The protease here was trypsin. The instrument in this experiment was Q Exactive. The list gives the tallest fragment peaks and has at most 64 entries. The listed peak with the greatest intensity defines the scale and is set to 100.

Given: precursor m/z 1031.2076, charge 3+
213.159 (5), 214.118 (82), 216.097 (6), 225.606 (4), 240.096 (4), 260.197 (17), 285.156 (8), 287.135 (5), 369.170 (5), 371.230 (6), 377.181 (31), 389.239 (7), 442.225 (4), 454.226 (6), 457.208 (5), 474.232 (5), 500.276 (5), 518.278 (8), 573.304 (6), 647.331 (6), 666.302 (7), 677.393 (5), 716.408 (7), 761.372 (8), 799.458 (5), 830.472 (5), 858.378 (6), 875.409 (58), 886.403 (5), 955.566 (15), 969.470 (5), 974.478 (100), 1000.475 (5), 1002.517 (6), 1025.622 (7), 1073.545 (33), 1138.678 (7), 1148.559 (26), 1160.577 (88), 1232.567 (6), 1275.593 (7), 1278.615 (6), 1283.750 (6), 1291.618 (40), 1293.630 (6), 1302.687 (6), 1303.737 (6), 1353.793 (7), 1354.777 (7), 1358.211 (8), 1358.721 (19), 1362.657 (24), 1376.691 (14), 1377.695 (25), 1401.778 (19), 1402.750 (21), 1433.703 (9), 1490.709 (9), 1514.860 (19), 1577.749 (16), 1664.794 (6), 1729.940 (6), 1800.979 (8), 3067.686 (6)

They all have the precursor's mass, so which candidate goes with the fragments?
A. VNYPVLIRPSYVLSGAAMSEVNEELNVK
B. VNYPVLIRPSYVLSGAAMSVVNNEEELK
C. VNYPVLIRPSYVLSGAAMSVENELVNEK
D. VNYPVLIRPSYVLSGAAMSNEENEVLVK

Candidate B: VNYPVLIRPSYVLSGAAMSVVNNEEELK.

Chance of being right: 0.99
Marked peaks:
mz,ion
974.478,y8
1160.577,y10
214.118,b2
875.409,y7
1291.618,y11
1073.545,y9
377.181,b3
1362.657,y12
1401.778,b12
1358.721,y25^2+i
1514.860,b13
260.197,y2
1577.749,y15
955.566,b8
1490.709,y14
1433.703,y13
761.372,y6
1358.211,y25^2
518.278,y4
1800.979,b17
389.239,y3
1729.940,b16
647.331,y5
371.230,y3-18
216.097,int SGA
573.304,b5
858.378,y7-17
474.232,b4
457.208,b4-17
287.135,int SGAA
799.458,b7
500.276,y4-18
213.159,int VL